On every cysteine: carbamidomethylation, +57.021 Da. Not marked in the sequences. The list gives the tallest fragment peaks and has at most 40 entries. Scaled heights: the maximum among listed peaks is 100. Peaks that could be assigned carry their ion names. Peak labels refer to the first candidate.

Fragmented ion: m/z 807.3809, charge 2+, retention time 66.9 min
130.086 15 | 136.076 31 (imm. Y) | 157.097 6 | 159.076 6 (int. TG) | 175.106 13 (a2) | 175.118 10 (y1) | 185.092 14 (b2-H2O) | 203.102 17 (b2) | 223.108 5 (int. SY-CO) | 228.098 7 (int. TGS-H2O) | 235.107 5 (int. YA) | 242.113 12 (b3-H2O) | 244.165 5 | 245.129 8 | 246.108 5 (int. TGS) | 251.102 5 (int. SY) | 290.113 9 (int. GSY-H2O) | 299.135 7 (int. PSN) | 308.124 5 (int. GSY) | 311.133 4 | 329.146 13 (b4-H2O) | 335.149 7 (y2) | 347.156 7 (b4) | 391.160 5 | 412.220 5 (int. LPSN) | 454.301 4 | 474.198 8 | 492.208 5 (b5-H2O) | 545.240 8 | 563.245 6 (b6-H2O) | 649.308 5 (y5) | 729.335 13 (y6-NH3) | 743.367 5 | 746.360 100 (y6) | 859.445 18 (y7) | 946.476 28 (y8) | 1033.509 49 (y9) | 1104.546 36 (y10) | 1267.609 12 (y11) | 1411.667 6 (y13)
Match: TTGSYASSLPSNLCR - near certain
Modifications: only the fixed ones | Formula: C66H108N20O25S | Calculated mass: 1612.7515 Da | Bond coverage: 10 of 14 | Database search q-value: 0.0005 | Observed mass: 1612.747 Da | Cleavage: one end was not made by the enzyme | Residues whose order the peaks leave open: G3-S4, S11-L13

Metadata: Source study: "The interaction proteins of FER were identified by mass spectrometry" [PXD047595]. Taxonomy: Arabidopsis thaliana. The sample: genotype: FER-GFP transgenic; treatment: FER-GFP pull-down. Protein digestion was performed with trypsin. Mass spectrometer Q Exactive Plus, fragmentation HCD.